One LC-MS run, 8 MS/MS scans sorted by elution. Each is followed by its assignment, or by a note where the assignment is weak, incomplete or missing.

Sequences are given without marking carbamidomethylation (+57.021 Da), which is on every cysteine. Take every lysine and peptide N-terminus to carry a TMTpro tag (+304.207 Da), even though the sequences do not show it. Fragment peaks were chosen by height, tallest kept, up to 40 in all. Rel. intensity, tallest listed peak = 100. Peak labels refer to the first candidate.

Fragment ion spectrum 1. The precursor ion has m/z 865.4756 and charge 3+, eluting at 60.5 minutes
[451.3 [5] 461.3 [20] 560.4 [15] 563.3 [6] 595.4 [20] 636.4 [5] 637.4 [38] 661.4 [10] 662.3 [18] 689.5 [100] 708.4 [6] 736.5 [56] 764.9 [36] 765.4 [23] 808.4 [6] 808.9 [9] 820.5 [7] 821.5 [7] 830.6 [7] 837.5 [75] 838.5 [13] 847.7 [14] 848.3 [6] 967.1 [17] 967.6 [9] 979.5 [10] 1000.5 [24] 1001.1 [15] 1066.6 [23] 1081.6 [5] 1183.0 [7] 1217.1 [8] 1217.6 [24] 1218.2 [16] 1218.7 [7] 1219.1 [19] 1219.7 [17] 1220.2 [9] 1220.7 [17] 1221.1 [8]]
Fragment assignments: -
Best hit: not identified

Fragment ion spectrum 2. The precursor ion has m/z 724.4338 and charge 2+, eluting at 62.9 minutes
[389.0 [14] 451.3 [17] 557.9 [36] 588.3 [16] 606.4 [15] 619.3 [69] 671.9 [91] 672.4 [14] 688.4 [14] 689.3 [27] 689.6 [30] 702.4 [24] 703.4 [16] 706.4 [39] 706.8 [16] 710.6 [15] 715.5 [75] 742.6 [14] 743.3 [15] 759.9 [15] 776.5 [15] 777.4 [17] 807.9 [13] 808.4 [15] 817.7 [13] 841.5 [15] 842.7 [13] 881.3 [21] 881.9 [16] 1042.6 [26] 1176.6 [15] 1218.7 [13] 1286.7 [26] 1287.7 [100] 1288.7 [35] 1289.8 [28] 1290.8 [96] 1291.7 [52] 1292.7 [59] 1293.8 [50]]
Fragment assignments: -
Best hit: not identified

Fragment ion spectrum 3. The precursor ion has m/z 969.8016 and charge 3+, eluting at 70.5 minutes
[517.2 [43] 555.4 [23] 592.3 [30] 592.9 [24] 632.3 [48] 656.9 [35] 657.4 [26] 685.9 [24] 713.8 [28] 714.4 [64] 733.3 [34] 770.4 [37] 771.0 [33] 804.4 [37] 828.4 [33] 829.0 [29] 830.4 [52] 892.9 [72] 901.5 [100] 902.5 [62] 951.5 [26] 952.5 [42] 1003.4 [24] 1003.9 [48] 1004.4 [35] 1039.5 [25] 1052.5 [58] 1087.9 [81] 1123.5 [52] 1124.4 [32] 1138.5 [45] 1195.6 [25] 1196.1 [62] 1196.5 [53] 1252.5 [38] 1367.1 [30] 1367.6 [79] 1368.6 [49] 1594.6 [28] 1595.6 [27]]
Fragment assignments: -
Best hit: no reliable match

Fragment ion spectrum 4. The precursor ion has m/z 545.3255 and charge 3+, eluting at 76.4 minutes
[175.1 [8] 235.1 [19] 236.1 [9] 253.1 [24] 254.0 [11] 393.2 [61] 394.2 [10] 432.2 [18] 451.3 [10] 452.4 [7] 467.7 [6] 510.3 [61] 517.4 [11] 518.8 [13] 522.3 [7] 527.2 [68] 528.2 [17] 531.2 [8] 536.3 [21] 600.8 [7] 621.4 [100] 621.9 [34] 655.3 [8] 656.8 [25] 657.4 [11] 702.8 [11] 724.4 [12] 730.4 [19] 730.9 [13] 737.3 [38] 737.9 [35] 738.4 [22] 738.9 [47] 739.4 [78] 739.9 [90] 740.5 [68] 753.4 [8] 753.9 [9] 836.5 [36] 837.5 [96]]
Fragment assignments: -
Best hit: unknown

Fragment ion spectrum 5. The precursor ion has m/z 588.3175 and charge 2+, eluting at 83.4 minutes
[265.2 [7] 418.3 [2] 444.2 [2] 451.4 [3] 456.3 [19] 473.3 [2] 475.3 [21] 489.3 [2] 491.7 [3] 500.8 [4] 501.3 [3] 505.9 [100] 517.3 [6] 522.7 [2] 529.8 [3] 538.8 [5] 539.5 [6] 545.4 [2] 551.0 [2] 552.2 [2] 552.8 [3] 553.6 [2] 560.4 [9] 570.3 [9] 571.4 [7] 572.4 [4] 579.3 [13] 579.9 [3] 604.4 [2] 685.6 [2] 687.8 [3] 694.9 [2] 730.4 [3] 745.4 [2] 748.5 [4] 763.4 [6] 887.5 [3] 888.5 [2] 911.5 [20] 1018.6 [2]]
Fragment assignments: -
Best hit: unknown

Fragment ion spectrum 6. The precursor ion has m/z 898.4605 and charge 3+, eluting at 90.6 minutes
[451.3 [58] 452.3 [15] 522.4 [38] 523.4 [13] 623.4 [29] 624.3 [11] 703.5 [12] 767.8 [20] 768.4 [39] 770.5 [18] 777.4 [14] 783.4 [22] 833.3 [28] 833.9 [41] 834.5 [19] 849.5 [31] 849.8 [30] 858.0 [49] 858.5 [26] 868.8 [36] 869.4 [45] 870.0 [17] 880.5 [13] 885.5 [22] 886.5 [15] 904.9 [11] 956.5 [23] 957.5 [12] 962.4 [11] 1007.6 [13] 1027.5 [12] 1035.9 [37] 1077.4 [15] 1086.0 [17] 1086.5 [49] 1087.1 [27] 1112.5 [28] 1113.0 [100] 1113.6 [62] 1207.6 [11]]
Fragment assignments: -
Best hit: no peptide assigned

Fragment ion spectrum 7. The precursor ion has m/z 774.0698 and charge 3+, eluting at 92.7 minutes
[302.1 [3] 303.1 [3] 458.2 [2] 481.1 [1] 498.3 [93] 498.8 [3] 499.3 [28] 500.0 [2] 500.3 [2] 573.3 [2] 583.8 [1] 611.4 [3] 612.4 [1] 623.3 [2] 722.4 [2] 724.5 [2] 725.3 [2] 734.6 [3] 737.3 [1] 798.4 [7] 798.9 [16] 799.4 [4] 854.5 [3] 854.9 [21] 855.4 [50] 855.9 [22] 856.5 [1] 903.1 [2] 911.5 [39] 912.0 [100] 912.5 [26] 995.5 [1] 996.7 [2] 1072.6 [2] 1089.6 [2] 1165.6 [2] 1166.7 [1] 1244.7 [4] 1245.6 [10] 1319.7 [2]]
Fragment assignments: -
Best hit: unknown

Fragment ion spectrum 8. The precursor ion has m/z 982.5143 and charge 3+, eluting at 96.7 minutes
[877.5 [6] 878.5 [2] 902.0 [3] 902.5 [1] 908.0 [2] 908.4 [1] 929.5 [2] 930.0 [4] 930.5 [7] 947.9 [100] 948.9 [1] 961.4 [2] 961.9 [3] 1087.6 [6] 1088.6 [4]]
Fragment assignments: -
Best hit: not identified

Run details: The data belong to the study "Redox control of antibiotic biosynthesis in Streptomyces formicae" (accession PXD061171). The biological material was derived from Streptomyces formicae. The sample: material: whole-cell biomass; medium: SFM agar; time: 5 days growth. The protein sample was treated with trypsin for digestion. Instrument = Orbitrap Eclipse; fragmentation = CID. Fragments were measured at unit resolution, so match them within 0.5 m/z.